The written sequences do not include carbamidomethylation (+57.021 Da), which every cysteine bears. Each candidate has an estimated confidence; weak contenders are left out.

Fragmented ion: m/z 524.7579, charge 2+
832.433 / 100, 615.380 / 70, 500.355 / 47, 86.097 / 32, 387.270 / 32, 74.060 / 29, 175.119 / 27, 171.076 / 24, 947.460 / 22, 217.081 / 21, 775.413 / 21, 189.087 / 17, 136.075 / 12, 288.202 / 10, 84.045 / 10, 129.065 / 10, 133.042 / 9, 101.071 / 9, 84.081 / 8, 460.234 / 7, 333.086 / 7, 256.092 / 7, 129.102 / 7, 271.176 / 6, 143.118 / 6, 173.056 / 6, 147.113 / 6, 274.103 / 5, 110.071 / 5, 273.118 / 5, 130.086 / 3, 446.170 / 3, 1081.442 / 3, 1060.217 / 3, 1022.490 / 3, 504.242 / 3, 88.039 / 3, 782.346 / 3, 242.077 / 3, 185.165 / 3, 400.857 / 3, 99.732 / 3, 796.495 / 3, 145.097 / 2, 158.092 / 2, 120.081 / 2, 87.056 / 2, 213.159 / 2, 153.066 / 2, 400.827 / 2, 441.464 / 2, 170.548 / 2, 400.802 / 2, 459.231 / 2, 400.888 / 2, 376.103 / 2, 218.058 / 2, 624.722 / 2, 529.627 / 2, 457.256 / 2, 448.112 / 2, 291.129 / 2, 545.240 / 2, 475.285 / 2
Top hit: TDGCDIVIR
Certainty: 99%
Alternative assignments: none close
Modifications: only the fixed ones | Calculated monoisotopic mass: 1047.5019 Da | Mass error: -0.6 ppm | Intensity explained: 74% | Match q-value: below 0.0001 | Species: Schistosoma mansoni | Measured neutral mass: 1047.501 Da
Identified fragments: 74.060 (a1), 86.097 (Imm-L/I), 88.039 (Imm-D), 133.042 (Imm-C(cam)), 158.092 (y1-NH3), 173.056 (internal-DG), 175.119 (y1), 185.165 (internal-IV-CO), 189.087 (a2), 213.159 (internal-IV), 217.081 (b2), 218.058 (internal-GC), 256.092 (b3-H2O), 271.176 (y2-NH3), 274.103 (b3), 288.202 (y2), 333.086 (internal-DGC), 387.270 (y3), 446.170 (internal-GCDI), 448.112 (internal-DGCD), 500.355 (y4), 615.380 (y5), 775.413 (y6), 832.433 (y7), 947.460 (y8)

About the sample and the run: Origin (species): Schistosoma mansoni. Sample details: material: esophageal fragment of adult worm; time: adult, 45 days after mouse infection. Cleaved with trypsin. The peptides were measured on Q Exactive HF.